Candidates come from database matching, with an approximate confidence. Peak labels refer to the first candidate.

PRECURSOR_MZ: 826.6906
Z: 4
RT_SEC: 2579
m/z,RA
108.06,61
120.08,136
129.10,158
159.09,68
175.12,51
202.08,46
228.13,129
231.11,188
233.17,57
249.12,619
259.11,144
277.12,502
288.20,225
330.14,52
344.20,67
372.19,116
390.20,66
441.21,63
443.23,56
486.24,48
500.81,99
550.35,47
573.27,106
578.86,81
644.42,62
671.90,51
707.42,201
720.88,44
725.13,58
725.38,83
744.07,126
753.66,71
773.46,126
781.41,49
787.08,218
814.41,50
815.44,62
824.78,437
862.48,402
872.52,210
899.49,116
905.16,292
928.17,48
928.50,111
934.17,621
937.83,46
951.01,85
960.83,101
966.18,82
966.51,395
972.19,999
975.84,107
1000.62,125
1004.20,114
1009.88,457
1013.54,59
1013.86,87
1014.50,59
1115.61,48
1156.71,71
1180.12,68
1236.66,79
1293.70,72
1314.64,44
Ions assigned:
175.12,y1 +R
288.20,y2 +L
644.42,y5 +KVE
773.46,y6 +E
872.52,y7 +V
1000.62,y8 +K
500.81,y8++
550.35,y9++ +V
1156.71,y10 +G
578.86,y10++
671.90,y11++ +W
707.42,y12++ +A
951.01,y16++
1115.61,y19++ +TLD
744.07,y19+++
1180.12,y20++ +E
787.08,y20+++
1236.66,y21++ +L
824.78,y21+++
862.48,y22+++ +L
905.16,y23+++ +Q
934.17,y24+++ +S
972.19,y25+++ +N
1009.88,y26+++ +I
277.12,b2 +EF
390.20,b3 +I
259.11,b2-H2O
372.19,b3-H2O
486.24,b4-H2O
573.27,b5-H2O
814.41,b7-H2O
249.12,a2
202.08,int(NS)
228.13,int(IN)
330.14,int(NSQ)
443.23,int(INSQ)
120.08,immonium F
159.09,immonium W
Ranked matches:
  EFINSQLLETLDRDTDAWGVKVEKVELR (confidence 99%)
Modifications: none
Chemical formula: C146H235N39O48

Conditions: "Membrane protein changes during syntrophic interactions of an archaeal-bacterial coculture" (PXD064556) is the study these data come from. The study covers Nitratidesulfovibrio vulgaris str. Hildenborough and Methanococcus maripaludis S2. The sample: treatment: monoculture; material: whole cells; medium: CCMA medium, anaerobic, 37 °C; time: stationary phase. Proteolytic enzyme: trypsin. Data were collected with HCD fragmentation on Orbitrap Exploris 480.